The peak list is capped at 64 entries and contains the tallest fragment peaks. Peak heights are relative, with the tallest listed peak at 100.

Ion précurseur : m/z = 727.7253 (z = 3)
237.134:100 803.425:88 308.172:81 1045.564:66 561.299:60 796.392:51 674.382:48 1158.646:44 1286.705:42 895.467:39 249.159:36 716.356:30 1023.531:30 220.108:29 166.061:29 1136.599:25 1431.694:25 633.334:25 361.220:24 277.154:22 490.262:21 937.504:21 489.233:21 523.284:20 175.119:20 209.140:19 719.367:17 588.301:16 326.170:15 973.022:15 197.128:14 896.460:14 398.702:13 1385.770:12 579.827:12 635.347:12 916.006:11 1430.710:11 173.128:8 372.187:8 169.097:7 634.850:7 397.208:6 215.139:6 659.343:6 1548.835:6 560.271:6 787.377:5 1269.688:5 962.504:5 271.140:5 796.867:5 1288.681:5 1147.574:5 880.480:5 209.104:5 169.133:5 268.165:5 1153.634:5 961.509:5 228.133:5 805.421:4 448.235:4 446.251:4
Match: VHAPVEYVQIK[GG]EIAESVR
Assignment confidence: 0.99
Elemental formula: C97H157N27O30 | Calculated monoisotopic mass: 2180.1590 Da | Mass error: -2.2 ppm | Backbone bonds with an ion: 13 of 17 | Measured neutral mass: 2180.154 Da
Interpreted peaks:
169.097	internal AP
169.133	internal PV-CO
175.119	y1
197.128	internal PV
209.104	internal HA
209.140	a2
228.133	internal VQ
237.134	b2
268.165	internal APV
308.172	b3
326.170	internal PVE
361.220	y3
372.187	internal K[GG]E
397.208	internal APVE
398.702	b7^2+
448.235	b8^2+
489.233	internal PVEY
490.262	y4
523.284	y8^2+
561.299	y5
579.827	y9^2+
588.301	internal PVEYV
633.334	b6
634.850	y10-H2O^2+
635.347	y10-NH3^2+
674.382	y6
716.356	internal PVEYVQ
796.392	b7
803.425	y7
895.467	b8
937.504	y15^2+
973.022	y16^2+
1023.531	b9
1045.564	y8
1136.599	b10
1158.646	y9
1269.688	y10-NH3
1286.705	y10
1385.770	y11
1548.835	y12

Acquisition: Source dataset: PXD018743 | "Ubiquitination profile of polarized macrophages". The sample analysed here came from Mus musculus. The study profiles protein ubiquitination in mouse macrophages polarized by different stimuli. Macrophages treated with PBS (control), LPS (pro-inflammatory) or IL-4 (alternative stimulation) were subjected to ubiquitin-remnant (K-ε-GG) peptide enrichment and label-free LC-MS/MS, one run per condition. Sample details: material: macrophages; treatment: vehicle (PBS); extract: K-ε-GG ubiquitin remnant peptide enrichment. Protease for the digest: trypsin. Spectra from Q Exactive, fragmentation method HCD.